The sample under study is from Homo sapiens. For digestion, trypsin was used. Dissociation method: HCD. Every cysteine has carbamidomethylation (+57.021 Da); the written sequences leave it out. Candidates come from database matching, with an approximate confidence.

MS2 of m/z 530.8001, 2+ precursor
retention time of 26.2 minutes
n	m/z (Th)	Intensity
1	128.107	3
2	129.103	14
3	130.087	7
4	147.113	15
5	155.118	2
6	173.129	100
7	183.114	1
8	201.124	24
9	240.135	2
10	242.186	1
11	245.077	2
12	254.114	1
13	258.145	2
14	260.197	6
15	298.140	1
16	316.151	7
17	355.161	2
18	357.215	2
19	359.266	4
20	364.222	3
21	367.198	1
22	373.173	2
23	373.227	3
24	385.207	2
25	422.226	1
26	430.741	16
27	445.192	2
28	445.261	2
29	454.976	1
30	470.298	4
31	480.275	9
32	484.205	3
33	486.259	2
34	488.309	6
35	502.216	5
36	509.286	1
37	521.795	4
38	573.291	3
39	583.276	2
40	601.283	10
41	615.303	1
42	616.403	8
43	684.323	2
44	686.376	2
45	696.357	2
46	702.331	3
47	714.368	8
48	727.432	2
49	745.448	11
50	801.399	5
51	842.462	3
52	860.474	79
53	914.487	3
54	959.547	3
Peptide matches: {"TVDEKEVLK": "very strong"}
Modified residues: none; Calculated mass: 1059.5812 Da; Error: +4.2 ppm; Intensity explained: 90%; Bond coverage: 8 of 8; Observed mass: 1059.586 Da
Ion assignments: 147.113 y1 | 260.197 y2 | 359.266 y3 | 488.309 y4 | 616.403 y5 | 745.448 y6 | 373.227 y6(2+) | 860.474 y7 | 430.741 y7(2+) | 959.547 y8 | 480.275 y8(2+) | 201.124 b2 | 316.151 b3 | 445.192 b4 | 573.291 b5 | 702.331 b6 | 801.399 b7 | 914.487 b8 | 129.103 y1-H2O | 130.087 y1-NH3 | 242.186 y2-H2O | 470.298 y4-H2O | 727.432 y6-H2O | 364.222 y6-H2O(2+) | 842.462 y7-H2O | 422.226 y7-NH3(2+) | 183.114 b2-H2O | 298.140 b3-H2O | 684.323 b6-H2O | 173.129 a2 | 521.795 p-H2O(2+) | 240.135 int(EK-H2O) | 245.077 int(DE) | 258.145 int(EK) | 355.161 int(DEK-H2O) | 357.215 int(KEV) | 373.173 int(DEK) | 486.259 int(EKEV) | 502.216 int(DEKE)